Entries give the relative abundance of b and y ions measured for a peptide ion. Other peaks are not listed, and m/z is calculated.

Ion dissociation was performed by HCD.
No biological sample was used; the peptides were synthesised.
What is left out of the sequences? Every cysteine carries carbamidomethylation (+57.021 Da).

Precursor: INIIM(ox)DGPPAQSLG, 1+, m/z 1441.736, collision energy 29
1) (1253.620 5) (b12)
2) (1166.587 11) (b11)
3) (1038.529 11) (b10)
4) (988.440 11) (y10)
5) (870.439 7) (b8)
6) (841.405 6) (y9)
7) (773.386 10) (b7)
8) (726.378 25) (y8)
9) (716.365 4) (b6)
10) (669.357 100) (y7)
11) (601.338 7) (b5)
12) (572.304 5) (y6)
13) (404.214 3) (y4)
14) (341.218 14) (b3)
15) (228.134 9) (b2)

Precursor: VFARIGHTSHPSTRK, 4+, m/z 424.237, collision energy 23
1) (969.526 1) (b9)
2) (725.405 1) (y6)
3) (644.388 1) (b6)
4) (610.828 1) (y11²⁺)
5) (588.346 6) (y5)
6) (553.796 10) (b10²⁺)
7) (532.290 100) (y14³⁺)
8) (525.776 2) (y9²⁺)
9) (516.611 1) (b14³⁺)
10) (491.294 2) (y4)
11) (483.267 74) (y13³⁺)
12) (474.282 1) (b4)
13) (459.588 2) (y12³⁺)
14) (457.246 5) (y8²⁺)
15) (441.751 1) (b8²⁺)
16) (430.895 1) (b12³⁺)
17) (406.722 1) (y7²⁺)
18) (404.262 1) (y3)
19) (391.227 2) (b7²⁺)
20) (369.860 2) (y10³⁺)
21) (369.533 3) (b10³⁺)
22) (363.206 1) (y6²⁺)
23) (350.853 2) (y9³⁺)
24) (322.698 1) (b6²⁺)
25) (294.677 33) (y5²⁺)
26) (247.144 5) (b2)
27) (237.645 1) (b4²⁺)
28) (147.113 1) (y1)

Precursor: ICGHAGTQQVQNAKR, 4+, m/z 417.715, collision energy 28
1) (715.421 14) (y6)
2) (616.353 37) (y5)
3) (600.826 12) (y11²⁺)
4) (565.307 11) (y10²⁺)
5) (518.923 100) (y14³⁺)
6) (488.294 22) (y4)
7) (477.217 9) (b9²⁺)
8) (465.580 20) (y13³⁺)
9) (446.573 17) (y12³⁺)
10) (374.251 9) (y3)
11) (358.214 10) (y6²⁺)
12) (308.680 7) (y5²⁺)
13) (175.119 10) (y1)